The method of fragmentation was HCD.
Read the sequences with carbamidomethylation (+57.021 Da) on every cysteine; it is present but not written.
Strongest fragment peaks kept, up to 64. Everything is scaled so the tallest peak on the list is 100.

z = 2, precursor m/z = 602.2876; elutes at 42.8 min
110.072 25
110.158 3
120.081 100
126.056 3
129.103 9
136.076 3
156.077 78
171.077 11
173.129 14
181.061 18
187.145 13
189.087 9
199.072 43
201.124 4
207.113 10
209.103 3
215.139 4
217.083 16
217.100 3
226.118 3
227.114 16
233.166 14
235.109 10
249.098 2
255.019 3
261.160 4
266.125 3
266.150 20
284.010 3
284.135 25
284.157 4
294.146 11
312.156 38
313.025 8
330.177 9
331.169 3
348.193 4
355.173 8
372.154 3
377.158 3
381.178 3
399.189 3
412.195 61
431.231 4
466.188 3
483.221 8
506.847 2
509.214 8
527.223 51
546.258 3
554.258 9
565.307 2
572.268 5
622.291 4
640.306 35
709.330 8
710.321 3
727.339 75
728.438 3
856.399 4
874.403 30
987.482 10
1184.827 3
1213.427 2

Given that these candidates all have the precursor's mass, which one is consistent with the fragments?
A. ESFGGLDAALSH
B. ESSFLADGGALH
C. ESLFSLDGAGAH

Answer: C

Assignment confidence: secure, 99%
Fragment matches: imm. H at 110.072; imm. F at 120.081; y1 at 156.077; int. SL-CO at 173.129; a2 at 189.087; b2-H2O at 199.072; int. SL at 201.124; int. FS-CO at 207.113; y2-H2O at 209.103; b2 at 217.083; y2 at 227.114; int. LF-CO at 233.166; int. FS at 235.109; int. LF at 261.160; y3-H2O at 266.125; y3 at 284.135; b3-H2O at 312.156; int. SLF at 348.193; y4 at 355.173; y5 at 412.195; y6-H2O at 509.214; y6 at 527.223; b5-H2O at 546.258; y7-H2O at 622.291; y7 at 640.306; y8-H2O at 709.330; y8 at 727.339; y9-H2O at 856.399; y9 at 874.403; y10 at 987.482